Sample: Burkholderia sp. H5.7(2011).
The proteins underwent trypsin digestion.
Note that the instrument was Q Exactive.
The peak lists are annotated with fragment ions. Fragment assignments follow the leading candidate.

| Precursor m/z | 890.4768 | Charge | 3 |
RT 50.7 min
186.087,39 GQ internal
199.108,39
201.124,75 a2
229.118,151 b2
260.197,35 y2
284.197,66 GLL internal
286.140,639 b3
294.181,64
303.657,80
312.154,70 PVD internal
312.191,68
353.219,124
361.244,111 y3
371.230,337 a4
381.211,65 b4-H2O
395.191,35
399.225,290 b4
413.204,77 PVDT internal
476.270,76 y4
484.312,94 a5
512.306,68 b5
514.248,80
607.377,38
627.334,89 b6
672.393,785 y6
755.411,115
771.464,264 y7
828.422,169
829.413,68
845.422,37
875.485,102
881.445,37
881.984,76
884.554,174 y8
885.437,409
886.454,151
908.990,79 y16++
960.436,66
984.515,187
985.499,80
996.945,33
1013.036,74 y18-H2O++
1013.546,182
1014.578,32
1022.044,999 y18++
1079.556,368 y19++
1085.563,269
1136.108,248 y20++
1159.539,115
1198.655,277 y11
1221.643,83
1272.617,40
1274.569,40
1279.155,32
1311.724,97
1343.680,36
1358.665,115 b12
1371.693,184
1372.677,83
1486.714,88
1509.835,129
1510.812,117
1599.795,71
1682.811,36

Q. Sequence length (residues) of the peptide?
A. Peptide length = 24 residues.

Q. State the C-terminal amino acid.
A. Lysine, i.e. K.

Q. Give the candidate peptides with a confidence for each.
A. LDGLLDPEGRYEIGQEIVPVDTLK
Confidence: high